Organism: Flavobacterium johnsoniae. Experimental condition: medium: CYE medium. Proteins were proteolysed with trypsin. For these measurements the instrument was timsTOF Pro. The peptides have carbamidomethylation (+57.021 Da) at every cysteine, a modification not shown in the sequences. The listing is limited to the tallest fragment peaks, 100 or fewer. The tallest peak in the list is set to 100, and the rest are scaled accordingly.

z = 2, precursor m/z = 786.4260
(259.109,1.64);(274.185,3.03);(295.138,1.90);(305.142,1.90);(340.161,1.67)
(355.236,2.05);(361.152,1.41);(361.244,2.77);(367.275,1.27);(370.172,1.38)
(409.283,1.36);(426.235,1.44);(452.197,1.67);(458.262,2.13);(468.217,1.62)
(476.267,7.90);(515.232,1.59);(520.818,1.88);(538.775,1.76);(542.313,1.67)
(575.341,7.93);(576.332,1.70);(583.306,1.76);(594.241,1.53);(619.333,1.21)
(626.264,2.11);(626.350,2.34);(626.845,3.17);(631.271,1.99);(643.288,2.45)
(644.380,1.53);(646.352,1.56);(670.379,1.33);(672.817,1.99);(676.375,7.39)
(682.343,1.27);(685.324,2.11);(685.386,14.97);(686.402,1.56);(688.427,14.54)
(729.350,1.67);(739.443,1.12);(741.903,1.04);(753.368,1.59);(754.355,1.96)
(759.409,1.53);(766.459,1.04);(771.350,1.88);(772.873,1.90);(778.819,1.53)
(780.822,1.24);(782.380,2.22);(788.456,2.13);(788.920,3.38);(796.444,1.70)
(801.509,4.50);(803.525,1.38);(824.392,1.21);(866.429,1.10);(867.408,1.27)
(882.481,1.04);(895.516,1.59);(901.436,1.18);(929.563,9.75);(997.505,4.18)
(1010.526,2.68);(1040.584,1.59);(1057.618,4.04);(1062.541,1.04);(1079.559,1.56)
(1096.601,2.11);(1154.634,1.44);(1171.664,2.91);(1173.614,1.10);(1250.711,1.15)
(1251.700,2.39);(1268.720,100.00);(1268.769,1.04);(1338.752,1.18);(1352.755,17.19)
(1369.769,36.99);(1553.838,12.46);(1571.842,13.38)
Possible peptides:
#1 AMTPNQQLLVDTIK (very high, 99%)
Modified residues: none | Formula: C68H118N18O22S | Theoretical neutral mass: 1570.8389 Da | Precursor mass error: -0.9 ppm | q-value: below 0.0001 | Stretches of unproven order: A1-M2, T12-K14
Fragment assignments:
340.161,internal PNQ
355.236,internal QLL
361.244,y(3)
458.262,y(4)-18
468.217,internal PNQQ
476.267,y(4)
515.232,b(5)
575.341,y(5)
626.264,b(6)-17
626.350,y(11)-17(2+)
643.288,b(6)
676.375,y(12)-18(2+)
685.386,y(12)(2+)
688.427,y(6)
741.903,y(13)-18(2+)
771.350,b(7)
801.509,y(7)
866.429,b(8)-18
867.408,b(8)-17
929.563,y(8)
997.505,b(9)
1040.584,y(9)-17
1057.618,y(9)
1079.559,b(10)-17
1096.601,b(10)
1154.634,y(10)-17
1171.664,y(10)
1250.711,y(11)-18
1251.700,y(11)-17
1268.720,y(11)
1352.755,y(12)-17
1369.769,y(12)
1571.842,precursor